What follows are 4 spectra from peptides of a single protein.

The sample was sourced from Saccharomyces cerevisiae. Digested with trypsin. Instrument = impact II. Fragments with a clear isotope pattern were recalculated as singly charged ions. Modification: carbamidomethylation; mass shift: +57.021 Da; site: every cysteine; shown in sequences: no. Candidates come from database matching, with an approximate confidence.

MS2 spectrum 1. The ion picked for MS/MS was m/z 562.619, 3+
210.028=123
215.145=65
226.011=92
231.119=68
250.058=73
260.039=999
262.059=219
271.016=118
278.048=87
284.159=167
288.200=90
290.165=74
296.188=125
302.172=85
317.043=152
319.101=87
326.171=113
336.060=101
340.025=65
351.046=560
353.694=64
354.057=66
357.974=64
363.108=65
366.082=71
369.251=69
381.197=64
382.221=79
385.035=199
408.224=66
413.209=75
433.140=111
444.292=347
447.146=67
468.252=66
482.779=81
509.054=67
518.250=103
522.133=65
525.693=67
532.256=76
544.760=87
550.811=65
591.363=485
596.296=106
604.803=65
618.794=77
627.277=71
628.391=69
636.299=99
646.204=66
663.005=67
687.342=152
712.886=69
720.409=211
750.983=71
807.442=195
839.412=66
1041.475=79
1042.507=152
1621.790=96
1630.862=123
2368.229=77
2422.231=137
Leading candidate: LSTLETSM(+15.99)SEFGVIR
Match probability: 0.99
Assignments:
mz,ion
284.159,b3-H2O
288.200,y2
296.188,y5²⁺
302.172,b3
444.292,y4
591.363,y5
636.299,y11²⁺
720.409,y6
807.442,y7

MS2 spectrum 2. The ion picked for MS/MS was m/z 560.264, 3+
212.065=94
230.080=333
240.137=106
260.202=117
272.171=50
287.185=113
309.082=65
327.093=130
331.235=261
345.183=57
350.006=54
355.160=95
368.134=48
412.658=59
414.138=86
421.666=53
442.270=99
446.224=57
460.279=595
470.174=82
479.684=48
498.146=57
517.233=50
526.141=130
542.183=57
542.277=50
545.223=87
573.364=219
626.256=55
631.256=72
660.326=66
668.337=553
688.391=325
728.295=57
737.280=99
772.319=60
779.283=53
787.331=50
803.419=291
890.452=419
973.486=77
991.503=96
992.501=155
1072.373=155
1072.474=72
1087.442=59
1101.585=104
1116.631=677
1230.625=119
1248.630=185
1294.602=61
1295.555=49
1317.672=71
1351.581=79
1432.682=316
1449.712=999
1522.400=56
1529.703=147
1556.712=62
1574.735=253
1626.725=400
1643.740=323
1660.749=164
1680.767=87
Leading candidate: DNNSEKTSDDIEALK
Match probability: 0.99
Assignments:
mz,ion
212.065,b2-H2O
230.080,b2
287.185,y5²⁺
327.093,b3-NH3
331.235,y3
442.270,y4-H2O
446.224,internal-SEKT
460.279,y4
542.183,b5-H2O
573.364,y5
668.337,y12²⁺
688.391,y6
772.319,b7-NH3
803.419,y7
890.452,y8
973.486,y9-H2O
991.503,y9
1101.585,y10-H2O
1230.625,y11-H2O
1248.630,y11
1317.672,y12-H2O
1432.682,y13-NH3
1449.712,y13

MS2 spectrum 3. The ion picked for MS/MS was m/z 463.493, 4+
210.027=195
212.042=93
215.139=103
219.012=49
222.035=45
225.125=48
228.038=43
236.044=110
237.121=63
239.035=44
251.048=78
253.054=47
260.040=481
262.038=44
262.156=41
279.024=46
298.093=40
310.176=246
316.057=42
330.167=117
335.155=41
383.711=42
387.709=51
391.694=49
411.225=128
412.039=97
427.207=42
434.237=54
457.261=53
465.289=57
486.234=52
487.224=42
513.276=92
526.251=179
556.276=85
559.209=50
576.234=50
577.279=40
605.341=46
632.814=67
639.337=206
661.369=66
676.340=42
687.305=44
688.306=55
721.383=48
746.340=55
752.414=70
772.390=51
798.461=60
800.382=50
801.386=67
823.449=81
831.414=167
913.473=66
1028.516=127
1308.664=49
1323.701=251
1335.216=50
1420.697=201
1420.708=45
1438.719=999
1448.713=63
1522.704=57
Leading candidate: ELGIDDGRDKLIDTYK
Match probability: 0.99
Assignments:
mz,ion
215.139,a2
225.125,b2-H2O
310.176,y2
330.167,internal-IDT
411.225,y3
486.234,b9²⁺
526.251,y4
639.337,y5
752.414,y6
1308.664,b12-NH3
1323.701,y11
1420.708,y12-H2O
1438.719,y12

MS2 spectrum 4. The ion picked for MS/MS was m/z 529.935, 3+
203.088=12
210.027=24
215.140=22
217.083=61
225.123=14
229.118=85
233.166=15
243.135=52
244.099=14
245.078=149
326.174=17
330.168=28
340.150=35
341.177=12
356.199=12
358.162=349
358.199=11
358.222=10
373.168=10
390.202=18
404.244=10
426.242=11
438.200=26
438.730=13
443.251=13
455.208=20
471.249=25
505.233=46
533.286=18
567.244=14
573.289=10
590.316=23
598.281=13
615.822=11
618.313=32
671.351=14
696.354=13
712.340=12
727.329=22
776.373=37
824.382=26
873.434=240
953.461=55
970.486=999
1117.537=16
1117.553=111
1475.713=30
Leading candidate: IDELFPPNEEKEK
Match probability: 0.99
Assignments:
mz,ion
215.140,internal-EL-CO
217.083,internal-DE-CO
225.123,internal-EL-H2O
229.118,b2
243.135,internal-EL
245.078,internal-DE
330.168,a3
340.150,b3-H2O
358.162,b3
390.202,internal-ELF
404.244,y3
438.200,internal-PPNE
443.251,a4
471.249,b4
505.233,internal-DELF
533.286,y4
567.244,internal-PPNEE
590.316,a5
598.281,internal-PNEEK
615.822,y10²⁺
618.313,b5
712.340,b12-H2O²⁺
727.329,internal-PNEEKE
776.373,y6
873.434,y7
953.461,y8-NH3
970.486,y8
1117.553,y9

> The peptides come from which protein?
Lon protease homolog, mitochondrial (PIM1, P36775).

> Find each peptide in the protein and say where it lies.
IDELFPPNEEKEK (280-292), ELGIDDGRDKLIDTYK (516-531), LSTLETSMSEFGVIR (554-568), DNNSEKTSDDIEALK (878-892).

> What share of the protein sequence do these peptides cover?
The peptides include 59 of the 1133 residues of the protein (5%).